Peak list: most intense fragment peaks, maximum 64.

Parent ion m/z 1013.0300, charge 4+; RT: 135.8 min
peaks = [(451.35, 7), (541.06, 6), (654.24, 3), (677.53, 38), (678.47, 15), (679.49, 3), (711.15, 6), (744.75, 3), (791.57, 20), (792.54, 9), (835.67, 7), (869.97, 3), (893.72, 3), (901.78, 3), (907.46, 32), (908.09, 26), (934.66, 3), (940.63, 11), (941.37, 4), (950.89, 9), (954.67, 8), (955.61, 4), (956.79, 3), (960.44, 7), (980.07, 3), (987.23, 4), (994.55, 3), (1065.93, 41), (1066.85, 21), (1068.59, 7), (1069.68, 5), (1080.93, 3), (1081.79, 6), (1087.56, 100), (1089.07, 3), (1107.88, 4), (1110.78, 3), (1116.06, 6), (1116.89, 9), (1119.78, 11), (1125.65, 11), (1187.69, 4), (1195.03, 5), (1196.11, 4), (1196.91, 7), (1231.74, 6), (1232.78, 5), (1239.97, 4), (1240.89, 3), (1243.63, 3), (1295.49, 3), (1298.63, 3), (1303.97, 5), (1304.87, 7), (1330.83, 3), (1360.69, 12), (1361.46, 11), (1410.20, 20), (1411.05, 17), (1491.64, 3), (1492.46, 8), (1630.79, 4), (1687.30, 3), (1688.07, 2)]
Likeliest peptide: (+304.21)-TK(+304.21)LEPESYLDDMVTC(+57.02)SQIVYNYNPEK(+304.21) (confident)
PTMs: a TMTpro tag on the N-terminus, a TMTpro tag on K2, carbamidomethylation on C15 and a TMTpro tag on K26
Chemical formula: C161[13C]21H285N35[15N]6O57S2
Monoisotopic mass: 4048.0631 Da
From protein: Probable helicase senataxin (SETX, Q7Z333)
Taxon: Homo sapiens
Measured neutral mass: 4048.091 Da
Order not fixed by the main ion series: T1-E4, P5-L9, M12-V13, T14-S16, P24-E25
Assigned peaks:
1065.93: b13(2+)
677.53: y3
791.57: y4
1410.20: b19(2+)
678.47: y3 iso1
1360.69: b18(2+)
950.89: b11(2+)
792.54: y4 iso1
954.67: y5
451.35: y1
1068.59: y6
835.67: b9(2+)
541.06: b4(2+)
1231.74: y7
1303.97: b17(2+)
1069.68: y6 iso1
1232.78: y7 iso1
955.61: y5 iso1
1239.97: b16(2+)
1491.64: b20(2+)
934.66: b3-17
1080.93: b4
1330.83: y8

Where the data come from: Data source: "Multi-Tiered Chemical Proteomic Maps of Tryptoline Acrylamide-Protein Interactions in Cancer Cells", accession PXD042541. In terms of species, the sample is from Homo sapiens. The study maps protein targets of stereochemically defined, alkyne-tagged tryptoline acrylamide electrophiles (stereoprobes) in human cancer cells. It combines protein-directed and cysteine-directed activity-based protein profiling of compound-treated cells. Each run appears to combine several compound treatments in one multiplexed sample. Sample details: strain: Ramos; material: cells. Proteolysis was carried out with trypsin. Method used for fragmentation: CID. Low-resolution MS/MS; allow 0.5 m/z on fragment masses.